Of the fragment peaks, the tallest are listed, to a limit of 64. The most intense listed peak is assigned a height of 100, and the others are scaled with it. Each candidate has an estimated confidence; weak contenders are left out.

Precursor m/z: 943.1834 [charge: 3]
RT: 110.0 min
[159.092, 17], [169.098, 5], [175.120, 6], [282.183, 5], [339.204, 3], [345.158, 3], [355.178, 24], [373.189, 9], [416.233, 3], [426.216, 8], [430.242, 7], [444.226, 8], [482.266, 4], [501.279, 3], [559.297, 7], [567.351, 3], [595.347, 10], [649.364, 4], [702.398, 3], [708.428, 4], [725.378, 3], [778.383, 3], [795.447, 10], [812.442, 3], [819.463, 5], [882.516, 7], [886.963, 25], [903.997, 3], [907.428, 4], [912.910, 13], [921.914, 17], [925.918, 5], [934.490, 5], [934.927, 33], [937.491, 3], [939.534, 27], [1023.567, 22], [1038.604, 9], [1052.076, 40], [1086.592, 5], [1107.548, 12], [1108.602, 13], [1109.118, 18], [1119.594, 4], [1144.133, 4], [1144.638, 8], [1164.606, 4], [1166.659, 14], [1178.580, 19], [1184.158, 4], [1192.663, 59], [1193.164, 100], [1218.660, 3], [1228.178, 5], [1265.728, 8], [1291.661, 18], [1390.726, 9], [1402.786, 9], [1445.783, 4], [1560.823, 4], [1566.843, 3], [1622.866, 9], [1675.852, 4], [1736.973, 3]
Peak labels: 175.120 (y1 +R), 559.297 (y6), 882.516 (y9 +PLL), 939.534 (y10 +G), 1038.604 (y11 +V), 1166.659 (y12 +Q), 1265.728 (y13 +V), 1402.786 (y14 +H), 1622.866 (y16 +GY), 903.997 (y18²⁺ +AL), 1023.567 (y21²⁺ +PAA), 1052.076 (y22²⁺ +G), 1108.602 (y23²⁺ +L), 1144.133 (y24²⁺ +A), 1192.663 (y25²⁺ +P), 1228.178 (y26²⁺ +A), 373.189 (b3 +VSW), 444.226 (b4 +A), 1184.158 (y25-NH3²⁺), 169.098 (b2-H2O), 355.178 (b3-H2O), 426.216 (b4-H2O), 886.963 (b18-NH3²⁺), 1218.660 (b26-H2O²⁺), 937.491 (prec-NH3³⁺), 282.183 (PAL internal), 339.204 (PALG internal), 345.158 (SWA internal), 159.092 (immonium W), 1144.638 (y24²⁺+i), 1193.164 (y25²⁺+i)
Proposed sequence: VSWAPALGPAAALGYHVQVGPLLGGAAQR - 99%
Modified residues: none
Explained intensity: 65%
Bond coverage: 16 of 28
Measured neutral mass: 2826.528 Da
Residues whose order the peaks leave open: V1-W3, P9-A11, A12-L13, G14-Y15, P21-L23, G24-Q28

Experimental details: This sample is of Sus scrofa origin. The sample: material: vocal fold; treatment: decellularized. Proteolytic enzyme: trypsin. The mass spectrometer used for acquisition was Orbitrap Fusion.